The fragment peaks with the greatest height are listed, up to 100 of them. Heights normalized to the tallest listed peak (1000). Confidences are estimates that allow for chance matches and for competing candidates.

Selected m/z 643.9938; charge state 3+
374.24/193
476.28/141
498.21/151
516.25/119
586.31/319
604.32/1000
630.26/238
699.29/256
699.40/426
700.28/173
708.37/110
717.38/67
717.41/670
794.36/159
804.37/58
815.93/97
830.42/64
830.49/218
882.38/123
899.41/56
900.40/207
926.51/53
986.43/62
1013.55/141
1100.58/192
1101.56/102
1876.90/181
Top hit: NGETLDSISS(-h2o)NLLETNLK
Confidence in the match: tentative, 60%
Other candidates: NGETLDSIS(-h2o)SNLLETNLK (speculative, 10%); NGETLDS(-h2o)ISSNLLETNLK (speculative, 10%); something else (speculative, 20%)
These differ only in where the modification sits.
Peak assignments (top candidate): 374.24: y3 | 498.21: b5-NH3 | 586.31: y5-H2O | 604.32: y5 | 630.26: b6 | 699.29: b7-H2O | 699.40: y6-H2O | 700.28: b7-NH3 | 717.41: y6 | 830.49: y7 | 986.43: b10 | 1013.55: y9 | 1100.58: y10

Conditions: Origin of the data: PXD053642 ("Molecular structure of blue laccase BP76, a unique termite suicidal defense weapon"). Sample source (organism): Neocapritermes taracua. The study determines the structure of the native blue laccase BP76 that termite workers store externally for suicidal colony defence. A single LC-MS/MS run of digested purified protein was used to characterise the modification product of a K189–C292 crosslink and to confirm suspected sequence mutations. Purified BP76 reduced with TCEP, alkylated with chloroacetamide, digested with LysC then trypsin; nanoLC on C18 (5–35% ACN, 35 min) coupled to timsTOF SCP, positive-mode DDA PASEF. Recorded for this sample: material: purified blue laccase BP76 protein; extract: LysC and trypsin digest. The enzyme used for digestion was trypsin. MS instrument: timsTOF SCP.